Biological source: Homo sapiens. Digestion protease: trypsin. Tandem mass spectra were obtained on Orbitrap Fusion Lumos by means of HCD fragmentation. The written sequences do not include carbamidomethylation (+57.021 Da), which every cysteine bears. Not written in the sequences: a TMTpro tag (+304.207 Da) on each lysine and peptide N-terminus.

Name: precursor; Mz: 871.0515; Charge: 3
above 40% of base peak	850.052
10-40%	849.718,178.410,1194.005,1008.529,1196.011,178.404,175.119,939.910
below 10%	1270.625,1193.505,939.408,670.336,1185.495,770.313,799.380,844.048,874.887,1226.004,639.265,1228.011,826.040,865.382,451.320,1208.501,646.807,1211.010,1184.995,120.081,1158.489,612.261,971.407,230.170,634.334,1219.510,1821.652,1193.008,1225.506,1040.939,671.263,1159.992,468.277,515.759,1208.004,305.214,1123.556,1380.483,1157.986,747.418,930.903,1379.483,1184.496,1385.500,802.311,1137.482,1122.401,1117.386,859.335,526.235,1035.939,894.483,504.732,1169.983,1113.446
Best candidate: YSDESGNM(+15.99)DFDNFISCLVR with a sodium ion in place of a proton (+21.982 Da) (unlocalised), 0.90
Source protein: Calpain small subunit 1 (CAPNS1, P04632) | Location: 217-235 | Observed mass: 2610.133 Da
Marked peaks: 120.081 = imm. F, 175.119 = y1, 305.214 = tag ion, 468.277 = b1, 634.334 = y5, 670.336 = b3, 747.418 = y6, 799.380 = b4, 849.718 = p-CH4SO³⁺, 865.382 = p-NH3³⁺, 894.483 = y7, 939.408 = y16-CH4SO²⁺, 939.910 = y16-CH4SO²⁺ isotope, 971.407 = y16²⁺, 1008.529 = y8, 1123.556 = y9, 1270.625 = y10